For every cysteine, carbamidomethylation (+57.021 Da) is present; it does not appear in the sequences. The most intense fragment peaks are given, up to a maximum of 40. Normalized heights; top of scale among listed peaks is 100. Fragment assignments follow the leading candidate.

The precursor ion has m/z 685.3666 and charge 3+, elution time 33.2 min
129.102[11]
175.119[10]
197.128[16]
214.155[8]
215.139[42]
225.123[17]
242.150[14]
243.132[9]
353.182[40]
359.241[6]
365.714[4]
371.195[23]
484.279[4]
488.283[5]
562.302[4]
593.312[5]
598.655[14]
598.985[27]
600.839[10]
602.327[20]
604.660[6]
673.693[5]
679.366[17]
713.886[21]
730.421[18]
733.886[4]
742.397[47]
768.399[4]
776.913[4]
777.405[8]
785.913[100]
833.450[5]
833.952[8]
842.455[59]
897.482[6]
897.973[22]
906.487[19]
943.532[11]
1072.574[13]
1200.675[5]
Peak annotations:
ion	m/z
y14(2+)	785.913
y15(2+)	842.455
y13(2+)	742.397
a2	215.139
b3-H2O	353.182
b3	371.195
y16-NH3(2+)	897.973
y12(2+)	713.886
y5	602.327
y16(2+)	906.487
y6	730.421
b2-H2O	225.123
precursor-H2O(3+)	679.366
int(LQ)	242.150
y9	1072.574
y8	943.532
y1	175.119
y10(2+)	600.839
b2	243.132
y14-NH3(2+)	777.405
int(LQ-CO)	214.155
y15-H2O(2+) iso1	833.952
y16(3+)	604.660
y16-H2O(2+)	897.482
y3	359.241
y4	488.283
y15-H2O(2+)	833.450
y10	1200.675
y14-H2O(2+)	776.913
y13-NH3(2+)	733.886
b4	484.279
y6(2+)	365.714
Assignment: ELQLSGPEKENVKNEALR
Probability correct: 99%
Other candidates: none close
Mods: none
Molecular formula: C87H148N26O31
Error: -1.2 ppm
Matched intensity: 87%
Precursor neutral mass: 2053.078 Da

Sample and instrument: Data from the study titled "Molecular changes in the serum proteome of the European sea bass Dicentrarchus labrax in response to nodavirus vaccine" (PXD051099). Sample: Dicentrarchus labrax. The study characterises the serum proteome of European sea bass by shotgun proteomics and compares serum from fish vaccinated against red-spotted grouper nervous necrosis nodavirus (RGNNV) with serum from unvaccinated fish. Conditions of this sample: material: blood serum. The proteins had been digested by trypsin. MS/MS acquired on Orbitrap Exploris 480.